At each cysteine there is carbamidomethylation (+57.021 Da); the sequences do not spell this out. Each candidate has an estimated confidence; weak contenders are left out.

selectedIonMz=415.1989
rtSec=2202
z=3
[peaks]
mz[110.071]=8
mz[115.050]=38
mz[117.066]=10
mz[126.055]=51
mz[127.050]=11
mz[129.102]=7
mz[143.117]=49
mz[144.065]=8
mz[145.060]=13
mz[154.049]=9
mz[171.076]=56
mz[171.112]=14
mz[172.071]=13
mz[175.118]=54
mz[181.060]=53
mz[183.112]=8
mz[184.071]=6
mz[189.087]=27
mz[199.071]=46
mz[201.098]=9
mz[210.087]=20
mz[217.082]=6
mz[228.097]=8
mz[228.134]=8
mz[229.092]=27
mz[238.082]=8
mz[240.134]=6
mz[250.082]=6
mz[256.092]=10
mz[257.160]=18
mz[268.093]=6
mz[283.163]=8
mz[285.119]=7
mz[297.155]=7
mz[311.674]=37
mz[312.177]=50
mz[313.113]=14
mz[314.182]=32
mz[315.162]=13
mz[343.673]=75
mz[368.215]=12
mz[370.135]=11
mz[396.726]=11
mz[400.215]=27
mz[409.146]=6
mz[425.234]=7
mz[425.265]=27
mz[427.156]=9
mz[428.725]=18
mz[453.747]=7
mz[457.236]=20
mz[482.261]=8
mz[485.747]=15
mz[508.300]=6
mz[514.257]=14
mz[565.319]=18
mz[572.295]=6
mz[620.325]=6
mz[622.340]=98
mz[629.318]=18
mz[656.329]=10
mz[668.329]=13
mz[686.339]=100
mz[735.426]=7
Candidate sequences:
#1 ESGGGGLGGM(ox)LHR [0.99]
Mods: oxidation on M10; Elemental formula: C49H82N18O18S; Calculated monoisotopic mass: 1242.5775 Da; Precursor error: -2.1 ppm; Precursor neutral mass: 1242.575 Da; Stretches of unproven order: E1-S2
Matched peaks:
110.071,imm H
115.050,int GG
117.066,int SG-CO
127.050,int SG-H2O
143.117,int GL-CO
145.060,int SG
171.112,int GL
172.071,int GGG
175.118,y1
189.087,a2
199.071,b2-H2O
217.082,b2
228.134,int GGL
229.092,int GGGG
256.092,b3-H2O
283.163,y5-CH4SO++
311.674,y6-CH4SO++
312.177,y2
313.113,b4-H2O
315.162,y5++
343.673,y6++
368.215,y7-CH4SO++
370.135,b5-H2O
396.726,y8-CH4SO++
400.215,y7++
425.234,y9-CH4SO++
425.265,y3
427.156,b6-H2O
428.725,y8++
453.747,y10-CH4SO++
457.236,y9++
482.261,y11-CH4SO++
485.747,y10++
508.300,y4-CH4SO
514.257,y11++
565.319,y5-CH4SO
572.295,y4
622.340,y6-CH4SO
629.318,y5
686.339,y6
735.426,y7-CH4SO

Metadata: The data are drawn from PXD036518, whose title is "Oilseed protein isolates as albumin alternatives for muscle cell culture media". Conditions of this sample: organism: Brassica napus; material: rapeseed protein isolate; extract: alkaline extraction, acid precipitation, soluble at pH 7.2, ultrafiltration 3 kDa. The proteins underwent trypsin digestion. Spectra from Orbitrap Exploris 480, fragmentation method HCD.